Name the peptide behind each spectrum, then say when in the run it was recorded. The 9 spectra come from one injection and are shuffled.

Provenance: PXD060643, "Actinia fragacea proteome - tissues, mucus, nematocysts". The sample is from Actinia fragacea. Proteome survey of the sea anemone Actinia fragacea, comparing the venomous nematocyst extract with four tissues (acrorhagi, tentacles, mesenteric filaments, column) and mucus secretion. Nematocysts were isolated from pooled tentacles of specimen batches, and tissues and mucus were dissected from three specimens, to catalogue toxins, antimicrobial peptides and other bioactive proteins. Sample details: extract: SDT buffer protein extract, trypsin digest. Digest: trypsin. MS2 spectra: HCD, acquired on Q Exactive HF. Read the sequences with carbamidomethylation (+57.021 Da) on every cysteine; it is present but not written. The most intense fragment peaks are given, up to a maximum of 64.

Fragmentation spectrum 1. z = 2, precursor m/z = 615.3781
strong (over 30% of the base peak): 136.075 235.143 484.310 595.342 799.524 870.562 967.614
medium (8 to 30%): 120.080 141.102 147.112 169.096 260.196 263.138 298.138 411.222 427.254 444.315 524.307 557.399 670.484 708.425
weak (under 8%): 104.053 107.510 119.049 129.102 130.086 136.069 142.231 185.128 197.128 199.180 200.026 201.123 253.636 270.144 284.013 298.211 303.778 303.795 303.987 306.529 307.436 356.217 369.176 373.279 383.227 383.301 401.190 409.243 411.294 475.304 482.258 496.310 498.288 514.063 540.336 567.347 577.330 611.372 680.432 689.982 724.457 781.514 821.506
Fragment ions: y1 +K (147.112), y2 +L (260.196), y3 +I (373.279), y4 +A (444.315), y5 +L (557.399), y6 +L (670.484), y7 +E (799.524), y8 +A (870.562), y9 +P (967.614), y9²⁺ (484.310), b2 +YV (263.138), y1-H2O (129.102), y1-NH3 (130.086), y7-H2O (781.514), y9-H2O²⁺ (475.304), a2 (235.143), internal PA-CO (141.102), internal PA (169.096), internal LA (185.128), internal VP (197.128), internal PAE (298.138), internal LLA (298.211), internal ELL (356.217), internal PAEL (411.222), internal LLAI (411.294), internal AELL (427.254), internal PAELL (524.307), internal PAELLA (595.342), immonium Y (136.075)
Top candidate: YVPAELLAILK
Est. probability: 0.99
Alternatives: none found
tR = 74.5 min

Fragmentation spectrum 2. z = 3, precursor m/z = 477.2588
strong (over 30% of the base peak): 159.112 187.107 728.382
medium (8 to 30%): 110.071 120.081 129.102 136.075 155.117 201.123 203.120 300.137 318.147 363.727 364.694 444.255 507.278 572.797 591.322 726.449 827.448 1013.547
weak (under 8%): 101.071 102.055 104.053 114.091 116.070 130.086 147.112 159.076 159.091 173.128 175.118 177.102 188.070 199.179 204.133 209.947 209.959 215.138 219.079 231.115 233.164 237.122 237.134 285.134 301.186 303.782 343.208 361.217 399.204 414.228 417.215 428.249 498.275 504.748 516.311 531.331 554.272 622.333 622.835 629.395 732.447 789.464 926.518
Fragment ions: y1 +R (175.118), y3 +PA (343.208), y4 +T (444.255), y5 +F (591.322), y6 +H (728.382), y6²⁺ (364.694), y7 +V (827.448), y7²⁺ (414.228), y8 +V (926.518), y9 +S (1013.547), y9²⁺ (507.278), y10²⁺ +M (572.797), y11²⁺ +V (622.333), b2 +SV (187.107), b4 +VM (417.215), y9-H2O²⁺ (498.275), b4-H2O (399.204), a2 (159.112), internal VM-CO (203.120), internal MS (219.079), internal VM (231.115), internal VH (237.134), internal HF (285.134), internal VMS-H2O (300.137), internal VMS (318.147), immonium M (104.053), immonium H (110.071), immonium F (120.081), y11²⁺ 13C (622.835)
Top candidate: SVVMSVVHFTPAR
Est. probability: 0.99
Alternatives: none found
tR = 43.3 min

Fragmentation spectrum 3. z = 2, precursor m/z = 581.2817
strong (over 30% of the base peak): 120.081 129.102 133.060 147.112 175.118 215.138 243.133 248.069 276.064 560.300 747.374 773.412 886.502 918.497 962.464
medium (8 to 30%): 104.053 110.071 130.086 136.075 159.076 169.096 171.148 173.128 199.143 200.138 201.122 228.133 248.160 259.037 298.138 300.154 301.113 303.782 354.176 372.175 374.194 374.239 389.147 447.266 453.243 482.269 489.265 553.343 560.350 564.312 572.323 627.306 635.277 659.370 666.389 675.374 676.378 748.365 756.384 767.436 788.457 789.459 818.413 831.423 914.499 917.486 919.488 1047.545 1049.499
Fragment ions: y1 +K (147.112), y3 +NI (374.239), y4 +D (489.265), y5 +A (560.300), y6 +V (659.370), y7 +N (773.412), y8 +I (886.502), b2 +DC (276.064), b3 +I (389.147), y1-H2O (129.102), y1-NH3 (130.086), y7-NH3 (756.384), a2 (248.069), internal ADN (301.113)
Top candidate: DCINVADNIK
Est. probability: 0.99
Alternatives: none found
tR = 33.6 min

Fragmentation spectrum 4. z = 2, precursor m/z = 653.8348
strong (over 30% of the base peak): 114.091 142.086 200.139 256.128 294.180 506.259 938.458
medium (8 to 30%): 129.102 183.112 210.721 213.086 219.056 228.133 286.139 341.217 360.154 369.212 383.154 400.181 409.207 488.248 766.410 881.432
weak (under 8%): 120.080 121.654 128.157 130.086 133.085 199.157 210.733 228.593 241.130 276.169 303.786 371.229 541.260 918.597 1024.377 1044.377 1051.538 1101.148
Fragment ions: y2 +FK (294.180), y3 +D (409.207), y4 +P (506.259), y6 +IF (766.410), y7 +D (881.432), y8 +G (938.458), y9 +L (1051.538), b1 +(ac)-V (142.086), b2 +N (256.128), b3 +L (369.212), b5 +GD (541.260), y1-H2O (129.102), y1-NH3 (130.086), y2-H2O (276.169), y4-H2O (488.248), a1 (114.091), a2 (228.133), a3 (341.217), internal PD (213.086), internal LGD (286.139), internal FPD (360.154), internal NLGD (400.181), immonium F (120.080)
Top candidate: (ac)-VNLGDIFPDFK
Est. probability: 0.99
Alternatives: none found
tR = 77.5 min

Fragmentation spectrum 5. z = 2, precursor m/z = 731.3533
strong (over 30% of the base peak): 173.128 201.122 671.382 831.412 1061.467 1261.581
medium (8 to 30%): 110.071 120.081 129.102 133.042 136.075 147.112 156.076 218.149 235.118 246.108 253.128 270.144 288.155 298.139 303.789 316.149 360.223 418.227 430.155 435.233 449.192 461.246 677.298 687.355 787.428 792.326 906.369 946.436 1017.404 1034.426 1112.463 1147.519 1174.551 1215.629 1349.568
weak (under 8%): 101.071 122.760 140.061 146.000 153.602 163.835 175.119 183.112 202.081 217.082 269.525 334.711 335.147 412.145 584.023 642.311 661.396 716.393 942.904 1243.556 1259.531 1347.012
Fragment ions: y1 +R (175.119), y4 +GQT (461.246), y6 +PI (671.382), y7 +C (831.412), y8 +D (946.436), y9 +D (1061.467), y10 +L (1174.551), y11 +S (1261.581), b2 +TV (201.122), b3 +S (288.155), b2-H2O (183.112), b3-H2O (270.144), a2 (173.128), immonium Q (101.071), immonium C(cam) (133.042)
Top candidate: TVSLDDCPIGQTR
Est. probability: 0.99
Alternatives: none found
Probable co-eluting peptide: ISDLQNDLDNCR/2 at m/z 731.83, with b3 (316.149), y2 (335.147), y3 (449.192), y5 (677.298), y6 (792.326), y7 (906.369), y8 (1034.426), y9 (1147.519), y11 (1349.568)
tR = 34.7 min

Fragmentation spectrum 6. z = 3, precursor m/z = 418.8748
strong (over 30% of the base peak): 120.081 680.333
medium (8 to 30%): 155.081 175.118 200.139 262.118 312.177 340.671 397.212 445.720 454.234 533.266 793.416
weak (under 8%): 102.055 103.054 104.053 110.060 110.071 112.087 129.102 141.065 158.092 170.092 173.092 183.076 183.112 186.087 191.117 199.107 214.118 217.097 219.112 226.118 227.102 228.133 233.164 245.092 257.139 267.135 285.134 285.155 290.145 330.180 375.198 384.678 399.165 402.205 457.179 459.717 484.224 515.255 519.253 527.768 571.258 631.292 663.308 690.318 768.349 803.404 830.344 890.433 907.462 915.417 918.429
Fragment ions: y1 +R (175.118), y2 +D (290.145), y4 +DK (533.266), y4²⁺ (267.135), y5 +F (680.333), y5²⁺ (340.671), y6 +L (793.416), y6²⁺ (397.212), y7 +N (907.462), y7²⁺ (454.234), y8²⁺ +F (527.768), y1-NH3 (158.092), y4-H2O (515.255), y5-NH3 (663.308), y7-NH3 (890.433), y7-NH3²⁺ (445.720), y8-NH3²⁺ (519.253), b2-H2O (183.076), a1 (102.055), a2 (173.092), internal AF-CO (191.117), internal NL-CO (200.139), internal AF (219.112), internal NL (228.133), internal FN (262.118), internal FNL (375.198), immonium R-NH3 (112.087), immonium F (120.081)
Top candidate: EAFNLFDKDR
Est. probability: 0.99
Alternatives: none found
tR = 39.6 min

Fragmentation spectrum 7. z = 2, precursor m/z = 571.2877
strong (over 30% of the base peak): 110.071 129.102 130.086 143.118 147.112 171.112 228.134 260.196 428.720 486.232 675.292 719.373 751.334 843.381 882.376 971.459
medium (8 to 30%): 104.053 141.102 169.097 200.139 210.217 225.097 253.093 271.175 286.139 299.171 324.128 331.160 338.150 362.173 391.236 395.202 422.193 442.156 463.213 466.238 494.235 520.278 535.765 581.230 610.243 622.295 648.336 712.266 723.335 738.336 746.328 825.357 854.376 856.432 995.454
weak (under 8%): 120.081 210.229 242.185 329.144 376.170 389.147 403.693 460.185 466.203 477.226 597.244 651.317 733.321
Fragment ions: y1 +K (147.112), y2 +L (260.196), y3 +M (391.236), y4 +E (520.278), y5 +Q (648.336), y6 +A (719.373), y7 +H (856.432), y7²⁺ (428.720), y8 +D (971.459), y8²⁺ (486.232), y9²⁺ +V (535.765), b2 +AV (171.112), b3 +D (286.139), b5 +HA (494.235), b6 +Q (622.295), b7 +E (751.334), b7²⁺ (376.170), b8 +M (882.376), b9 +L (995.454), y1-H2O (129.102), y1-NH3 (130.086), y2-H2O (242.185), y8-H2O²⁺ (477.226), b7-H2O (733.321), a2 (143.118), a5 (466.238), a7 (723.335), a8 (854.376), internal DH-CO (225.097), internal DH (253.093), internal DHA (324.128), internal AQE (329.144), internal QEM (389.147), internal AQEM (460.185), internal HAQE (466.203), immonium M (104.053), immonium H (110.071)
Top candidate: AVDHAQEMLK
Est. probability: 0.99
Alternatives: none found
tR = 15.6 min

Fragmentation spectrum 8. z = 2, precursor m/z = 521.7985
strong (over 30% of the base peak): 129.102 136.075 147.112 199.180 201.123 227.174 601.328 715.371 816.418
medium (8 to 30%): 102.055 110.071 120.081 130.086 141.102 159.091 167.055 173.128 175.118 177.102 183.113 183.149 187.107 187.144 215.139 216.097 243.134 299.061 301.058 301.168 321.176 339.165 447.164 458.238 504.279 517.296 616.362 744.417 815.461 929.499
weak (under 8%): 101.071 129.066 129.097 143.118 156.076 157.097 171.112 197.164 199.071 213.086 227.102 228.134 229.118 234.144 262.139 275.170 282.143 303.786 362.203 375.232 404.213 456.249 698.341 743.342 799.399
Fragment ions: y1 +R (175.118), y3 +SI (375.232), y4 +E (504.279), y5 +P (601.328), y5²⁺ (301.168), y6 +N (715.371), y7 +T (816.418), y8 +L (929.499), b2 +LL (227.174), y6-NH3 (698.341), y7-NH3 (799.399), y8-H2O²⁺ (456.249), a2 (199.180), immonium E (102.055)
Top candidate: LLTNPESIR
Est. probability: 0.99
Alternatives: none found
tR = 31.6 min

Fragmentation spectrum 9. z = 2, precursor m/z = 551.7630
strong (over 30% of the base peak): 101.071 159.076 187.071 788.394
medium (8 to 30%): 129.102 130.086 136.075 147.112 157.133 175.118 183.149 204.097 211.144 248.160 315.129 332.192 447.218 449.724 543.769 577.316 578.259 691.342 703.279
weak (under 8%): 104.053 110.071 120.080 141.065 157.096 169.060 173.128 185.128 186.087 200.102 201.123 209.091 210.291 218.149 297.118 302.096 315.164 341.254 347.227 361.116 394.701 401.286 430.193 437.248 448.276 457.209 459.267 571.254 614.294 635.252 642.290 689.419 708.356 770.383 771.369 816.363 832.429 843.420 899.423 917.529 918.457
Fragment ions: y1 +K (147.112), y2 +A (218.149), y3 +N (332.192), y4 +D (447.218), y5 +M (578.259), y6 +L (691.342), y7 +P (788.394), y7²⁺ (394.701), b2 +DA (187.071), b3 +Q (315.129), y1-H2O (129.102), y1-NH3 (130.086), y2-NH3 (201.123), y3-NH3 (315.164), y4-NH3 (430.193), y7-H2O (770.383), y7-NH3 (771.369), y8-NH3 (899.423), y8-H2O²⁺ (449.724), b2-H2O (169.060), b3-H2O (297.118), a2 (159.076), internal PL-CO (183.149), internal NA (186.087), internal AQ (200.102), internal PL (211.144), internal MDN (361.116), internal PLMD (457.209), internal PLMDN (571.254), internal PLMDNA (642.290), immonium Q (101.071), immonium M (104.053)
Top candidate: DAQPLMDNAK
Est. probability: 0.99
Alternatives: none found
tR = 22.0 min